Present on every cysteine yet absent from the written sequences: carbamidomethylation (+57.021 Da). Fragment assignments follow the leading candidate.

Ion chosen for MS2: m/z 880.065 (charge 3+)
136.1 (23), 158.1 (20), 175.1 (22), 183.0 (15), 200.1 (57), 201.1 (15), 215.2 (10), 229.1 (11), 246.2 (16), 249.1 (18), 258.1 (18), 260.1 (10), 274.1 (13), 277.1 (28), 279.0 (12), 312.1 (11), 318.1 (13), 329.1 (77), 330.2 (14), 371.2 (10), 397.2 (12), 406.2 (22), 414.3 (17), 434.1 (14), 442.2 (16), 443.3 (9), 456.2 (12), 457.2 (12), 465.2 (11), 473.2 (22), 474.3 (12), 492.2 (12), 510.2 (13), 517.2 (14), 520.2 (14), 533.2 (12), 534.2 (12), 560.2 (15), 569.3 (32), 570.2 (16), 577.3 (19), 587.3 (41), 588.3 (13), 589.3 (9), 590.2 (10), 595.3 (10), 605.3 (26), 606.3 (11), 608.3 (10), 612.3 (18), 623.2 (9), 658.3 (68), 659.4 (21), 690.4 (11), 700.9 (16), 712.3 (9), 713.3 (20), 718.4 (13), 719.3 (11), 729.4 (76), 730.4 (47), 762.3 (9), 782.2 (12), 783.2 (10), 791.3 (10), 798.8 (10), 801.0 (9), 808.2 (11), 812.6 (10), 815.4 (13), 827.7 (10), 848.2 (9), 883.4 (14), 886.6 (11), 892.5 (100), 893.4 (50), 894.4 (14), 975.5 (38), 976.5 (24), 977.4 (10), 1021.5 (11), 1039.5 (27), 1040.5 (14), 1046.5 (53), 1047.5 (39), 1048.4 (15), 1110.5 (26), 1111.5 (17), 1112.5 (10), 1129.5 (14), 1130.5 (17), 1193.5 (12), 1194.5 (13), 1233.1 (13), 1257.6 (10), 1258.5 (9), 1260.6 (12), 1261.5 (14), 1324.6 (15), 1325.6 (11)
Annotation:
y1 +R	175.1
y2 +A	246.2
y4 +NI	473.2
y5 +N	587.3
y6 +A	658.3
y7 +A	729.4
y8 +Y	892.5
y9 +M(ox)	1039.5
y10 +A	1110.5
y11 +M(ox)	1257.6
b2 +AQ	200.1
b3 +E	329.1
b4 +I	442.2
b5 +Y	605.3
b6 +I	718.4
y1-NH3	158.1
y2-NH3	229.1
y4-NH3	456.2
y5-H2O	569.3
y9-H2O	1021.5
b2-NH3	183.0
b3-NH3	312.1
b9-H2O	1046.5
a4	414.3
a5	577.3
a6	690.4
immonium Y	136.1
y5 isotope	588.3
b5 isotope	606.3
y6 isotope	659.4
y7 isotope	730.4
y8 isotope	893.4
y9 isotope	1040.5
b9-H2O isotope	1047.5
y10 isotope	1111.5
y11 isotope	1258.5
Best match: AQEIYIVCSGEMM(ox)AM(ox)YAANNIAR
Reliability: 75%
Runners-up: AQEIYIVCSGEM(ox)MAM(ox)YAANNIAR, 20%
Source protein: Nitrogenase iron protein (nifH, O34106); Observed mass: 2637.173 Da

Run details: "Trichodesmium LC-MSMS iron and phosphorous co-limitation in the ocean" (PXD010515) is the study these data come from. The sample originates from Trichodesmium erythraeum IMS101. Recorded for this sample: strain: IMS101. Proteins were digested with trypsin. Acquisition instrument: Orbitrap Fusion. Fragment m/z values are accurate only to about 0.5.